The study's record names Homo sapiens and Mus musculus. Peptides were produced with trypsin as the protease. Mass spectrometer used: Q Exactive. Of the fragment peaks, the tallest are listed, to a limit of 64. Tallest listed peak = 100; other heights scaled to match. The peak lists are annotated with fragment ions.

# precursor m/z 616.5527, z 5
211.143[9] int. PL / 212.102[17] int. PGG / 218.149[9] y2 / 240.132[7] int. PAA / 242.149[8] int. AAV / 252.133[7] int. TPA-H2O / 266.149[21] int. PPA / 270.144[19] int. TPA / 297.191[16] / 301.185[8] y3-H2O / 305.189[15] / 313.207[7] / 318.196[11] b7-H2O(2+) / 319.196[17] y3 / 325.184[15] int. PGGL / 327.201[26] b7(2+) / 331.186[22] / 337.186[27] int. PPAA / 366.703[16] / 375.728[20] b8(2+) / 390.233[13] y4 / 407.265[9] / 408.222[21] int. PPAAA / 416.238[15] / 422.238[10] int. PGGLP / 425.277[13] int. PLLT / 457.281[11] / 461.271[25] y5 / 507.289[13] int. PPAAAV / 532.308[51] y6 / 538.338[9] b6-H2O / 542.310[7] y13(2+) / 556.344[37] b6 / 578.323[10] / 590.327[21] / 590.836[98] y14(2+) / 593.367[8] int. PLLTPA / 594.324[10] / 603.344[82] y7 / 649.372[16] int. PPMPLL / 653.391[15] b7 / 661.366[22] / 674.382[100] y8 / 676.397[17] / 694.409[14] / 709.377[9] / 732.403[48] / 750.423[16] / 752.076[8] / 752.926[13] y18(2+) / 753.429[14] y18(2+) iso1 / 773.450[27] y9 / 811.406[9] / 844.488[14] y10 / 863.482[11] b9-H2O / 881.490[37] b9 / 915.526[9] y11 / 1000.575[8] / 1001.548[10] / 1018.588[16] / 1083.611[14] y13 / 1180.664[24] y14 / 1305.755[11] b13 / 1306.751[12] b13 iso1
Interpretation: VGKAVTPPMPLLTPATPGGLPPAAAVAAAAATAK
Estimated confidence: 0.99
Modifications: none; Monoisotopic mass: 3077.7311 Da; Precursor error: -1.3 ppm; Cleavages seen: 18 of 33; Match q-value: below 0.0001